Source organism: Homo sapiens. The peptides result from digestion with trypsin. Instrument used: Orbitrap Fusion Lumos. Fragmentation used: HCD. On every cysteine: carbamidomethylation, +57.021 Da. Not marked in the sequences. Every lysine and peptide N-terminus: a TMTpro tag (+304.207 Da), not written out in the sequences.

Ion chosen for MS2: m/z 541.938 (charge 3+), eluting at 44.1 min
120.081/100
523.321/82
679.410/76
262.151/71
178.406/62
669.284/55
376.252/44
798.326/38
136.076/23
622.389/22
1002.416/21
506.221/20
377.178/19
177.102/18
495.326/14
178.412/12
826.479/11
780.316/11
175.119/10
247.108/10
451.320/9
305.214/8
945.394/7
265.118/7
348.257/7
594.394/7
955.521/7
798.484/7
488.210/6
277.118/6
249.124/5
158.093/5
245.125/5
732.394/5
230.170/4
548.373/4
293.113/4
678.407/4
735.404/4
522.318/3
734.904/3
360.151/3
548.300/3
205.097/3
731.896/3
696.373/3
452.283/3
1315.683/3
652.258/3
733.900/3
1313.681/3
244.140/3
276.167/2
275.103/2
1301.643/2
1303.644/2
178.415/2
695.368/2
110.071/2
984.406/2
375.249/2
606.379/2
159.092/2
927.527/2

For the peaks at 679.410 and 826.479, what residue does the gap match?
Subtraction gives 147.069, which matches the residue mass of phenylalanine (F) (147.068).

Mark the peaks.
imm F = 120.081 | imm Y = 136.076 | y1-NH3 = 158.093 | y1 = 175.119 | internal GF-CO = 177.102 | internal GF = 205.097 | y2-H2O = 244.140 | y2-NH3 = 245.125 | internal FE-CO = 249.124 | y2 = 262.151 | internal EY-CO = 265.118 | internal EY-H2O = 275.103 | internal FE = 277.118 | internal EY = 293.113 | cleaved tag = 305.214 | a1 = 348.257 | y3-NH3 = 360.151 | b1 = 376.252 | y3 = 377.178 | y4-H2O = 488.210 | a2 = 495.326 | y4 = 506.221 | b2 = 523.321 | a3 = 594.394 | b3 = 622.389 | y5-NH3 = 652.258 | y5 = 669.284 | b4 = 679.410 | y6-H2O = 780.316 | y6 = 798.326 | a5 = 798.484 | b5 = 826.479 | a6 = 927.527 | y7 = 945.394 | b6 = 955.521 | y8-H2O = 984.406 | y8 = 1002.416

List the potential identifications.
AFVGFEYEDSR
Match confidence: 99%
Runners-up: none

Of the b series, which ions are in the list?
b1, b2, b3, b4, b5 and b6.

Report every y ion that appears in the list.
y1, y2, y3, y4, y5, y6, y7 and y8.